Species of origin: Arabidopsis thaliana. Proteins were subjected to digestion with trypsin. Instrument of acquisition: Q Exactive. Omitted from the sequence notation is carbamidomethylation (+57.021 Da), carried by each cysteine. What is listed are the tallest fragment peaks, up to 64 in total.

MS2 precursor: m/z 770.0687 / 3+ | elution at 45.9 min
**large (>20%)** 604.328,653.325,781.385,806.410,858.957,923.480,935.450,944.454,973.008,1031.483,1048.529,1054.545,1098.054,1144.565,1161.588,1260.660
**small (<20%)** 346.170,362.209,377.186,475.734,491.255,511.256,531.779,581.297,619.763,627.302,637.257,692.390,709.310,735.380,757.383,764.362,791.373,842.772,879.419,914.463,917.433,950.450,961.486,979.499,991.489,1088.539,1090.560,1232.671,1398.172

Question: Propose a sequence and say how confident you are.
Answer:
- LSYVEGARDVAVLEAMLESGAK, probability 99%

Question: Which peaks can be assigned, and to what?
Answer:
m/z 362.209: y4
m/z 491.255: y5
m/z 604.328: y6
m/z 735.380: y7
m/z 806.410: y8
m/z 935.450: y9
m/z 1048.529: y10
m/z 858.957: y17^2
m/z 923.480: y18^2
m/z 973.008: y19^2
m/z 1054.545: y20^2
m/z 1098.054: y21^2
m/z 991.489: b9
m/z 1090.560: b10
m/z 1161.588: b11
m/z 581.297: b11^2
m/z 1260.660: b12
m/z 917.433: y9-H2O
m/z 914.463: y18-H2O^2
m/z 346.170: b3-H2O
m/z 1144.565: b11-NH3
m/z 1232.671: a12

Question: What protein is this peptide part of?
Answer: NAD(P)-binding Rossmann-fold superfamily protein (At3g20790, A0A384L043), residues 324 to 345 (other genes whose proteins hold it: 3).